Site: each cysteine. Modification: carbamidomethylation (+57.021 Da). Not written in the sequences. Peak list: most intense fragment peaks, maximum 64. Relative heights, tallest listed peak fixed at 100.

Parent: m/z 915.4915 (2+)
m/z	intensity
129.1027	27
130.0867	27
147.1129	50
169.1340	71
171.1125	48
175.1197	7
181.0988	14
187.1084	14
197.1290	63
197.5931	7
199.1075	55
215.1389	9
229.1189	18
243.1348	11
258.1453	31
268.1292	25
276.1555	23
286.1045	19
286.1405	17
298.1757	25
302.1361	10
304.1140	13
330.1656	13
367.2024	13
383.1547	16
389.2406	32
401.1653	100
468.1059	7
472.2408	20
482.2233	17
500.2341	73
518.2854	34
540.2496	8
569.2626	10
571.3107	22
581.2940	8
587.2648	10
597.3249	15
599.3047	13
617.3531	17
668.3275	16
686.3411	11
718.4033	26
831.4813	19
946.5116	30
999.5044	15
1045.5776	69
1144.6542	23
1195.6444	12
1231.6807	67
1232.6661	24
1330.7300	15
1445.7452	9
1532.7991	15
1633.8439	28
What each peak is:
129.1027 y1-H2O
130.0867 y1-NH3
147.1129 y1
169.1340 a2
171.1125 int(PT-CO)
181.0988 int(PT-H2O)
187.1084 int(VS)
197.1290 b2
199.1075 int(PT)
215.1389 int(LT)
229.1189 int(DL)
243.1348 int(EL)
258.1453 y2-H2O
268.1292 int(PTS-H2O)
276.1555 y2
286.1045 int(TSD-H2O)
286.1405 int(PTS)
298.1757 b3
302.1361 int(SDV)
304.1140 int(TSD)
330.1656 int(DLT)
367.2024 b4-H2O
389.2406 y3
401.1653 int(PTSD)
472.2408 a5
482.2233 b5-H2O
500.2341 b5
518.2854 y4
571.3107 a6
581.2940 b6-H2O
587.2648 int(PTSDVS)
599.3047 b6
617.3531 y5
668.3275 b7-H2O
686.3411 b7
718.4033 y6
831.4813 y7
946.5116 y8
999.5044 b10
1045.5776 y9
1144.6542 y10
1231.6807 y11
1330.7300 y12
1532.7991 y14
1633.8439 y15
Possible sequences:
1. VPTSDVSVVDLTVELEK: almost certain, 99%
Modifications: none; Calculated monoisotopic mass: 1828.9670 Da; From protein: Glyceraldehyde-3-phosphate dehydrogenase (gapA, Q0K700); Residues: 234-250; Observed mass: 1828.968 Da; Stretches of unproven order: V1-P2, S4-D5

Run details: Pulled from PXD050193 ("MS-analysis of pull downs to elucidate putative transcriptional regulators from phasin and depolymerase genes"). Biological source: Cupriavidus necator H16. Experimental condition: strain: Re2058/pCB113 (derived from H16); material: promoter pull-down eluate from crude protein extract; medium: mineral salts medium with canola oil and urea; treatment: promoter DNA pull-down. Digestion was done with trypsin. Mass spectrometer: Q Exactive HF. Peaks come from MaxQuant's processed lists, in which most multiply charged fragments are given as 1+.